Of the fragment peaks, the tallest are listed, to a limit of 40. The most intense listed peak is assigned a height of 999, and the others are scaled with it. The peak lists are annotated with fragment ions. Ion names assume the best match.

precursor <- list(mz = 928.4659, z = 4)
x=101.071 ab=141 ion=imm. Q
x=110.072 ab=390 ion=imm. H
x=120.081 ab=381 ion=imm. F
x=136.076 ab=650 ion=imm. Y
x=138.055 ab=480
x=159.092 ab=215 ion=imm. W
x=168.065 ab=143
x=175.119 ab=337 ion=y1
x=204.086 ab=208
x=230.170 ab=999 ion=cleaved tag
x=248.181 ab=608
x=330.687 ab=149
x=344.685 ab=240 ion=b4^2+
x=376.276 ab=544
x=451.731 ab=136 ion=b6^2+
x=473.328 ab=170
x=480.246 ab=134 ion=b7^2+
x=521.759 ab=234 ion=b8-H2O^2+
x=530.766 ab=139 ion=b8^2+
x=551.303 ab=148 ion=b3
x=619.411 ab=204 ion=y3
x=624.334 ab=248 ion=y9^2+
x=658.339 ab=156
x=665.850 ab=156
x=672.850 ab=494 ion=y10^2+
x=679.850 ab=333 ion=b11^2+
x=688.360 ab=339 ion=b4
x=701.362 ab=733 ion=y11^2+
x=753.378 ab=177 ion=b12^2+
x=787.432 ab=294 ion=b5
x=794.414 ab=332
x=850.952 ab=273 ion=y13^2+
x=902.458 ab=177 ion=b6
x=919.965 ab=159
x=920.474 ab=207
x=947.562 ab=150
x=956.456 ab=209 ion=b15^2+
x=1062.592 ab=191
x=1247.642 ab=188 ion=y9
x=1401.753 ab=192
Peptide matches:
#1 [TMT6plex]-FSSHVN[Deamidated]GTLGQFYQDVLWGPPTEADDSK[TMT6plex]R [0.99]
Modifications: a TMT 6/10/11-plex tag on the N-terminus, deamidation on N6 and a TMT 6/10/11-plex tag on K28 | Error: -2.0 ppm | Explained intensity: 67% | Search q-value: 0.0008 | Protein: Inter-alpha-trypsin inhibitor heavy chain 4 (ITIH4, A0A8C0M760) | Neutral mass: 3709.834 Da | Residues the ladder does not order: F1-S3, L9-Q11, Y13-D15, L17-W18, P21-D26, S27-K28

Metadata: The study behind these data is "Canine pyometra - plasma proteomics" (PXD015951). Source organism: Canis lupus familiaris. The sample: material: blood plasma. The protease used was trypsin. Source instrument: Q Exactive Plus.